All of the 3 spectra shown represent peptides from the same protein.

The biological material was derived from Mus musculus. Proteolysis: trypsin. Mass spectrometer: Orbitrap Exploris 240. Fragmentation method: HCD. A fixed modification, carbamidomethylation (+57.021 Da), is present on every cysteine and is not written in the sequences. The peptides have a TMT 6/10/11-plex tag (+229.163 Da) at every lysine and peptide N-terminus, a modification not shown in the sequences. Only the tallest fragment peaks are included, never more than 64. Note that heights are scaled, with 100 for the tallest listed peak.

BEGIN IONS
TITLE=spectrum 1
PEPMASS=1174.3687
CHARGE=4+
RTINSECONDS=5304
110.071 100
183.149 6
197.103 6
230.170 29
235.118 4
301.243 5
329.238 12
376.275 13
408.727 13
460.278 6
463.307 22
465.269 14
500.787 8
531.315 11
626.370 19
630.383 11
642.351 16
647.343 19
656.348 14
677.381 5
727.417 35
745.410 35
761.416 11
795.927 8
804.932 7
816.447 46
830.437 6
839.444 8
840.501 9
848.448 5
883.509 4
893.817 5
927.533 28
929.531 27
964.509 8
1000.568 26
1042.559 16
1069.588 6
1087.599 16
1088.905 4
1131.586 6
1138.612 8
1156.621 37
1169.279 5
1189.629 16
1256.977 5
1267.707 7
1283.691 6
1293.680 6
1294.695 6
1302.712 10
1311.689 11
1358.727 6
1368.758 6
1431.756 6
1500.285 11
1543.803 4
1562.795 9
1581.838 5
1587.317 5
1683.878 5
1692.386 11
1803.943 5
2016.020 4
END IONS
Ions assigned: 376.275 [y1+ +K], 463.307 [y2+ +S], 626.370 [y3+ +Y], 727.417 [y4+ +T], 840.501 [y5+ +I], 927.533 [y6+ +S], 1042.559 [y7+ +D], 1189.629 [y8+ +F], 1302.712 [y9+ +L], 1431.756 [y10+ +E], 1562.795 [y11+ +M], 1803.943 [y13+ +QI], 2016.020 [y15+ +PD], 1358.727 [y19++], 1500.285 [y22++ +PAD], 1543.803 [y23++ +S], 1587.317 [y24++ +S], 1692.386 [y26++ +PL], 1293.680 [y31+++], 329.238 [b1+ +V], 460.278 [b2+ +M], 531.315 [b3+ +A], 630.383 [b4+ +V], 745.410 [b5+ +D], 816.447 [b6+ +A], 929.531 [b7+ +L], 1000.568 [b8+ +A], 1087.599 [b9+ +S], 1311.689 [b11+ +SH], 656.348 [b11++], 761.416 [b13++ +PL], 804.932 [b14++ +S], 848.448 [b15++ +S], 893.817 [b22+++], 964.509 [b24+++ +PD], 1131.586 [b28+++], 1169.279 [b29+++ +L], 1683.878 [y26-NH3++], 1069.588 [b9-H2O+], 1156.621 [b10-H2O+], 647.343 [b11-H2O++], 795.927 [b14-H2O++], 839.444 [b15-H2O++], 301.243 [a1+], 1283.691 [a11+], 235.118 [internal-HP], 883.509 [internal-PADEIK], 110.071 [H immonium], 230.170 [whole tag]
Suggested sequence: VMAVDALASSHPLSSPADEIKTPDQIMELFDSITYSK (near certain)

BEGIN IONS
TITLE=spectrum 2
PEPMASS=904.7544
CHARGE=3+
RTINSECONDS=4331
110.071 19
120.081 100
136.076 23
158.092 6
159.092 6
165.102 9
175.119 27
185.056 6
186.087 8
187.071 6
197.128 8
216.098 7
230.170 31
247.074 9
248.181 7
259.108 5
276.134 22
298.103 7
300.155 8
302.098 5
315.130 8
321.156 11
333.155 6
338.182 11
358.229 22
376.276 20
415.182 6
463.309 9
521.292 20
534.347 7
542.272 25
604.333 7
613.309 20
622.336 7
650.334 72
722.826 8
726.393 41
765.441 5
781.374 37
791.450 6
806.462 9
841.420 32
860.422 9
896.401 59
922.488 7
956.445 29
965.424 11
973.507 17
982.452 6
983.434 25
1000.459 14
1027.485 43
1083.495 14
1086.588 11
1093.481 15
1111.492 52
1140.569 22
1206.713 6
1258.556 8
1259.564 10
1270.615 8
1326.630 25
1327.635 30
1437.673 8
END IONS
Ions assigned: 175.119 [y1+ +R], 338.182 [y2+ +Y], 542.272 [y4+ +GF], 613.309 [y5+ +A], 726.393 [y6+ +L], 841.420 [y7+ +D], 956.445 [y8+ +D], 1027.485 [y9+ +A], 1140.569 [y10+ +L], 1326.630 [y12+ +GE], 358.229 [b1+ +Q], 521.292 [b2+ +Y], 650.334 [b3+ +E], 781.374 [b4+ +M], 896.401 [b5+ +D], 983.434 [b6+ +S], 1111.492 [b7+ +Q], 1258.556 [b8+ +F], 158.092 [y1-NH3+], 321.156 [y2-NH3+], 1437.673 [y13-NH3+], 965.424 [b6-H2O+], 1093.481 [b7-H2O+], 622.336 [a3+], 1083.495 [a7+], 186.087 [internal-QG], 187.071 [internal-GE], 216.098 [internal-SQ], 247.074 [internal-MD], 276.134 [internal-QF], 300.155 [internal-GEL], 302.098 [internal-ADD], 315.130 [internal-QGE], 333.155 [internal-FQG], 415.182 [internal-LADD], 120.081 [F immonium], 136.076 [Y immonium], 230.170 [whole tag], 1259.564 [b8+ isotope], 1327.635 [y12+ isotope]
Suggested sequence: QYEMDSQFQGELADDLAGFYR (near certain)

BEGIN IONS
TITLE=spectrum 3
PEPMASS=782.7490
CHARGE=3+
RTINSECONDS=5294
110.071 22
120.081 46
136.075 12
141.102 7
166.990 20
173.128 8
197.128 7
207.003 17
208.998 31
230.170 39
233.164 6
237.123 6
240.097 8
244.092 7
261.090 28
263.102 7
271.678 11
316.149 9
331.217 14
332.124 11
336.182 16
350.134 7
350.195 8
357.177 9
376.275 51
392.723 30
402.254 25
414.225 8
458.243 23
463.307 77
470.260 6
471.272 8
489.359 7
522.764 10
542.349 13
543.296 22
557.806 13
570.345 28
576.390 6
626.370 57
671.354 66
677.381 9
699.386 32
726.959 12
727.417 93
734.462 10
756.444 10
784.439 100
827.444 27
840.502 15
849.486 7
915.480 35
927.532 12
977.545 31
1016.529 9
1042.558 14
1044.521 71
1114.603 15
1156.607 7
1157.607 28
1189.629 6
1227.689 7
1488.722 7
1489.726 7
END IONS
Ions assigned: 376.275 [y1+ +K], 463.307 [y2+ +S], 626.370 [y3+ +Y], 727.417 [y4+ +T], 840.502 [y5+ +I], 927.532 [y6+ +S], 1042.558 [y7+ +D], 1189.629 [y8+ +F], 331.217 [b1+ +T], 543.296 [b3+ +PD], 671.354 [b4+ +Q], 784.439 [b5+ +I], 915.480 [b6+ +M], 1044.521 [b7+ +E], 1157.607 [b8+ +L], 1488.722 [b11-H2O+], 756.444 [a5+], 1016.529 [a7+], 244.092 [internal-DQ], 261.090 [internal-ME], 263.102 [internal-FD], 316.149 [internal-DSI], 332.124 [internal-FDS-H2O], 350.134 [internal-FDS], 357.177 [internal-DQI], 120.081 [F immonium], 136.075 [Y immonium], 230.170 [whole tag], 1489.726 [b11-H2O+ isotope]
Suggested sequence: TPDQIMELFDSITYSK (near certain)

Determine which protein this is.
Aminopeptidase N (Anpep, P97449).

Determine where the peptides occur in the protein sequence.
QYEMDSQFQGELADDLAGFYR (175-195), VMAVDALASSHPLSSPADEIKTPDQIMELFDSITYSK (442-478), TPDQIMELFDSITYSK (463-478).

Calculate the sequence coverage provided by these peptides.
6% coverage, from 58 of 966 residues.